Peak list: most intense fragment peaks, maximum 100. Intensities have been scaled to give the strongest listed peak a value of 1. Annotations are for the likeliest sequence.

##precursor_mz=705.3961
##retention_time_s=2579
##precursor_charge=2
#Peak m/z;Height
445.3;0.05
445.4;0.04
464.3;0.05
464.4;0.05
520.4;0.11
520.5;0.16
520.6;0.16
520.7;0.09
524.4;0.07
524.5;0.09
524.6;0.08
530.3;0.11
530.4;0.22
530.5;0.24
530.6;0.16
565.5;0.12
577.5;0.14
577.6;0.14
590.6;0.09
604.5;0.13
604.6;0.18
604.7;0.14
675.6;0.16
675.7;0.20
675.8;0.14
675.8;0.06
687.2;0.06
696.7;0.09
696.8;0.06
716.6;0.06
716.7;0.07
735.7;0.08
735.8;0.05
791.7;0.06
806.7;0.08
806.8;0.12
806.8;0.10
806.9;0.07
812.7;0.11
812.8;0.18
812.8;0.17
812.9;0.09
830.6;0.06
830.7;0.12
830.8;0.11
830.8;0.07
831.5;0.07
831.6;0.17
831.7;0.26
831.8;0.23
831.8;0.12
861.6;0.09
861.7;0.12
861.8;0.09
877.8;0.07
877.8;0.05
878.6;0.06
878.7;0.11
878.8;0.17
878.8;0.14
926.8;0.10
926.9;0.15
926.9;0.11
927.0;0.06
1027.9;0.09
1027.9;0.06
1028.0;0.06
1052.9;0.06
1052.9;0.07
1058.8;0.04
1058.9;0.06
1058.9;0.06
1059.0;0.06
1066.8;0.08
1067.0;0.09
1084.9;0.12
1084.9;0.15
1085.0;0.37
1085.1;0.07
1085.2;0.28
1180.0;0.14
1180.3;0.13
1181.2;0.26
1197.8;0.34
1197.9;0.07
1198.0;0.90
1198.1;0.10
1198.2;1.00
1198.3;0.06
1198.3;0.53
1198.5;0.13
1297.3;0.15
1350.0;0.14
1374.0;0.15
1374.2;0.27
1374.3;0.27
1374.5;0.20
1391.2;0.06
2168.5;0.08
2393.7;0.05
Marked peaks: 530.5 y5-NH3, 604.6 y6, 675.7 y7, 696.7 precursor-H2O++, 735.7 b7, 806.8 b8, 812.8 y8, 926.9 y9, 1027.9 y10, 1066.8 y11-H2O, 1085.0 y11, 1198.0 y12
Peptide matches:
  IVLGTNHAGTTAVR, 0.80
  another sequence or form, 0.20

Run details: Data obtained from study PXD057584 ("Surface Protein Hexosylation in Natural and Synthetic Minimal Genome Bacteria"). Species listed for the study: Mycoplasmoides genitalium G37 and Mycoplasma mycoides subsp. capri str. GM12. Recorded for this sample: strain: JCVI-Syn3A; material: membrane-enriched cell fraction; genotype: synthetic minimal genome; medium: SP4 medium with 3 mg/mL maltose; time: stationary phase; extract: trypsin/Lys-C digest, C18 cleanup. Proteins were subjected to digestion with trypsin. Instrument: LTQ Orbitrap Velos Pro. Fragments were measured at unit resolution, so match them within 0.5 m/z.